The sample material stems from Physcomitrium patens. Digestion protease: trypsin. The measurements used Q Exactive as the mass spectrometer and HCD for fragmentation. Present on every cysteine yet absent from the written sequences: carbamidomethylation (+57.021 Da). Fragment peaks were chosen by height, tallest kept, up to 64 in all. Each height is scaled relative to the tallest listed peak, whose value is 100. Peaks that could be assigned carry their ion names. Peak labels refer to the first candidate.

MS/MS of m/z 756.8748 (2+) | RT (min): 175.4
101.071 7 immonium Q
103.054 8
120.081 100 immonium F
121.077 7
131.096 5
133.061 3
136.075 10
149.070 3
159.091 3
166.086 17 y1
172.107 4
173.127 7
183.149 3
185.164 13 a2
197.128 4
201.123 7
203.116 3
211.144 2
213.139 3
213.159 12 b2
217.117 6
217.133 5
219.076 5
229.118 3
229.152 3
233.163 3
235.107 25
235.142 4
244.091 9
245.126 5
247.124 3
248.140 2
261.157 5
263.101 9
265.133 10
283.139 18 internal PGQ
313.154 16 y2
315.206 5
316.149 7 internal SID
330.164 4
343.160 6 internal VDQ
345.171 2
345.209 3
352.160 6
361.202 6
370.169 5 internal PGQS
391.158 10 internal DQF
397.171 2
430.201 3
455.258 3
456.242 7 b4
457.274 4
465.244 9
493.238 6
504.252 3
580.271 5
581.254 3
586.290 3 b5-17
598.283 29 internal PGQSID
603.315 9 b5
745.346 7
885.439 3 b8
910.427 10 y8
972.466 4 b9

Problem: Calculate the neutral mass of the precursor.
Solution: Neutral mass = 2 × (m/z − 1.00728) = 1511.735 Da.

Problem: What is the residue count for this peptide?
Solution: The peptide has 13 residues.

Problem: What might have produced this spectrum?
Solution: LVDQFPGQSIDFF
Reliability: 0.99

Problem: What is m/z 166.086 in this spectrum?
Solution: The peak at m/z 166.086 is y1: the last residue (F), charge 1+.